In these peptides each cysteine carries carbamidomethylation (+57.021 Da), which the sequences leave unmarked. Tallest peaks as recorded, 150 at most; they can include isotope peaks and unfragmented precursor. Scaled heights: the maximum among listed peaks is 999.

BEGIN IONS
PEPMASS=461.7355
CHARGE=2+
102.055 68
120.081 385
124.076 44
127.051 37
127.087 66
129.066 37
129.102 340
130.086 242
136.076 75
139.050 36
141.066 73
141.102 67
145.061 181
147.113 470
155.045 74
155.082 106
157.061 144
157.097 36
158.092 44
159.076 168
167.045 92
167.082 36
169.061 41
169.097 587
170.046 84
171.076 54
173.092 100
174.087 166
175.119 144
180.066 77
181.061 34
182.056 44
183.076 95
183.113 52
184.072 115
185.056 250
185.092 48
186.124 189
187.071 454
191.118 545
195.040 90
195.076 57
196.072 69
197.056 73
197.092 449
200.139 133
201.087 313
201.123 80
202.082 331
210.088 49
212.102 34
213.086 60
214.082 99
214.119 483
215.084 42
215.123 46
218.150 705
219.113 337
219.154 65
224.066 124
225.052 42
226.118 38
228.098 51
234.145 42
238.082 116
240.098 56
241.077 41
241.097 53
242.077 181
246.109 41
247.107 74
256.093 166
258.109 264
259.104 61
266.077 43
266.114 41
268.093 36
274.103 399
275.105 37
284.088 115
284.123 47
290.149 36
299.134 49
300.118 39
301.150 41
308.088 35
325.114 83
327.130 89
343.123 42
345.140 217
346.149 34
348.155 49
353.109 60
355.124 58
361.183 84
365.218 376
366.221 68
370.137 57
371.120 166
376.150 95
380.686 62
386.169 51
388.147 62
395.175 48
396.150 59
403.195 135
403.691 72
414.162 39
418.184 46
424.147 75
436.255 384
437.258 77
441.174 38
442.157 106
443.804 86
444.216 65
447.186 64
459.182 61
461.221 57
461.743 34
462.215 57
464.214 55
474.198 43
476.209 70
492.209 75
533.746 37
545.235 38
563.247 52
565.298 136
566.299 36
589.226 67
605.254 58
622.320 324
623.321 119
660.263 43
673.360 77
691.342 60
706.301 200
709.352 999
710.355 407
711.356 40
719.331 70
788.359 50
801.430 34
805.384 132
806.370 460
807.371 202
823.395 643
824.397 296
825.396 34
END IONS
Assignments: 147.11 -> y1; 218.15 -> y2; 365.22 -> y3; 436.26 -> y4; 565.30 -> y5; 622.32 -> y6; 709.35 -> y7; 823.40 -> y8; 214.12 -> b2; 301.15 -> b3; 129.10 -> y1-H2O; 130.09 -> y1-NH3; 200.14 -> y2-H2O; 201.12 -> y2-NH3; 691.34 -> y7-H2O; 805.38 -> y8-H2O; 806.37 -> y8-NH3; 403.20 -> y8-H2O++; 403.69 -> y8-NH3++; 197.09 -> b2-NH3; 284.12 -> b3-NH3; 186.12 -> a2; 127.05 -> int(SG-H2O); 145.06 -> int(SG); 159.08 -> int(GE-CO); 169.06 -> int(GE-H2O); 173.09 -> int(EA-CO); 174.09 -> int(NS-CO); 183.08 -> int(EA-H2O); 184.07 -> int(NS-H2O); 187.07 -> int(GE); 191.12 -> int(AF-CO); 201.09 -> int(EA); 202.08 -> int(NS); 219.11 -> int(AF); 240.10 -> int(GEA-H2O); 256.09 -> int(SGE-H2O); 258.11 -> int(GEA); 259.10 -> int(NSG); 274.10 -> int(SGE); 290.15 -> int(AFA); 345.14 -> int(SGEA); 348.16 -> int(EAF); 388.15 -> int(NSGE); 102.06 -> E immonium; 120.08 -> F immonium; 215.12 -> b2 13C; 219.15 -> y2 13C; 275.11 -> int(SGE) 13C; 366.22 -> y3 13C; 437.26 -> y4 13C; 566.30 -> y5 13C; 623.32 -> y6 13C; 710.36 -> y7 13C; 711.36 -> y7 13C2; 807.37 -> y8-NH3 13C; 824.40 -> y8 13C; 825.40 -> y8 13C2
Proposed peptides: {"VNSGEAFAK": "99%"}
Modified residues: none | Molecular formula: C40H63N11O14 | Monoisotopic mass: 921.4556 Da | Mass error: +0.9 ppm | Cleavages seen: 8 of 8 | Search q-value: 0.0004 | Protein: Peroxiredoxin-5 (MGAL_10B088510, A0A8B6GKK6) | Protein positions: 54-62 | Taxon: Mytilus galloprovincialis | Measured neutral mass: 921.456 Da

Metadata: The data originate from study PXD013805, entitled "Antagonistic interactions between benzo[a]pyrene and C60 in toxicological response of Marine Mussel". Organism: Mytilus galloprovincialis. Experimental condition: material: digestive gland. The digestion used trypsin. MS used: LTQ Orbitrap Velos.